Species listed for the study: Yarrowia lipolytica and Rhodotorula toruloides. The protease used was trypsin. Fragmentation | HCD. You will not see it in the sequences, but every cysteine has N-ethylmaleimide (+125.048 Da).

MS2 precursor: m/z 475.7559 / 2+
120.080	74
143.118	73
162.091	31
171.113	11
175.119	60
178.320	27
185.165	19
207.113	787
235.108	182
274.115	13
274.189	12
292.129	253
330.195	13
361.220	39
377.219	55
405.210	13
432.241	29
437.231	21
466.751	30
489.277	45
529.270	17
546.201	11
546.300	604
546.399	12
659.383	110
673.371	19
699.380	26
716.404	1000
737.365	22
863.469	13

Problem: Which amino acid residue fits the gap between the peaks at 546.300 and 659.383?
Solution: The residue matching the gap of 113.083 is leucine or isoleucine (L/I), residue mass 113.084.

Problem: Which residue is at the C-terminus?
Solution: Arginine, i.e. R.

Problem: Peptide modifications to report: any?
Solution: Negative.

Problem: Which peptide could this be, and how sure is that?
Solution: {"SFGIGQSVR": "99%"}

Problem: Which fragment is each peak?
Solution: {"175.119": "y1", "274.189": "y2", "361.220": "y3", "489.277": "y4", "546.300": "y5", "659.383": "y6", "330.195": "y6++", "716.404": "y7", "863.469": "y8", "432.241": "y8++", "235.108": "b2", "292.129": "b3", "405.210": "b4", "529.270": "y5-NH3", "699.380": "y7-NH3", "274.115": "b3-H2O", "207.113": "a2", "377.219": "a4", "466.751": "p-H2O++", "143.118": "int(GI-CO)", "171.113": "int(GI)", "120.080": "Imm-F"}

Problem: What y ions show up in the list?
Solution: y1, y2, y3, y4, y5, y6, y7 and y8.

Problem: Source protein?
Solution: 60S ribosomal protein L8 (Rt10032_c10g4124, A0A511KIC1, Rhodotorula toruloides), residues 59 to 67 (not unique: other genes encoding it, 2).

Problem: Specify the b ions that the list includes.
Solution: b2, b3 and b4.